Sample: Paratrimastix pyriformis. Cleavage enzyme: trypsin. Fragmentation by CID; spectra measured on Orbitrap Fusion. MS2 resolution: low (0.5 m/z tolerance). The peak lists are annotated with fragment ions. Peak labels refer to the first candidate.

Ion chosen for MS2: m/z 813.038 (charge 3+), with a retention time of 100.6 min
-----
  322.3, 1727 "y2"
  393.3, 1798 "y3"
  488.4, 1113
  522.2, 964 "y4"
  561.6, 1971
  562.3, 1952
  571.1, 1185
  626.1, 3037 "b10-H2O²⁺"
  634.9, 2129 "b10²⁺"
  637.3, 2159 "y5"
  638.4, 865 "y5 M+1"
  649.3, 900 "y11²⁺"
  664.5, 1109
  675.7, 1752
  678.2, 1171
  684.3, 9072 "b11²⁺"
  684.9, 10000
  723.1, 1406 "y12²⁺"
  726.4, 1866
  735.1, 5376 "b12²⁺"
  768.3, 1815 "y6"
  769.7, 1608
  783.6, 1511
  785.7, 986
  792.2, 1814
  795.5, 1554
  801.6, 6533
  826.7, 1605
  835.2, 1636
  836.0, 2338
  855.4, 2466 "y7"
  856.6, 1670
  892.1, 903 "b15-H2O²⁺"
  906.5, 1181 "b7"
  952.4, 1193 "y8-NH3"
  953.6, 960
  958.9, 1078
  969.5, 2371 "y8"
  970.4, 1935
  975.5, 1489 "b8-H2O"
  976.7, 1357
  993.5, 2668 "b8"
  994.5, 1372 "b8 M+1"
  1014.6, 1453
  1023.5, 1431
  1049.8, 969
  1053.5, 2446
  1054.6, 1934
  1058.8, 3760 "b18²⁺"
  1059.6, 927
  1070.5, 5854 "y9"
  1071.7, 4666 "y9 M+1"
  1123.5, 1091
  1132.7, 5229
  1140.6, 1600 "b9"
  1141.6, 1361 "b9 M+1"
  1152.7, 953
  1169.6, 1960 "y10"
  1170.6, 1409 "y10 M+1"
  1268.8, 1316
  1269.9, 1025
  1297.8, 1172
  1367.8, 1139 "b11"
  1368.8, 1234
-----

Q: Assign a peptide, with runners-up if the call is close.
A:
* [TMT6plex]-M[Oxidation]ATENGGSFQVTNSMDEAFR, 99%

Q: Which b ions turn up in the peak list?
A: b7, b8, b9, b10, b11, b12 and b18.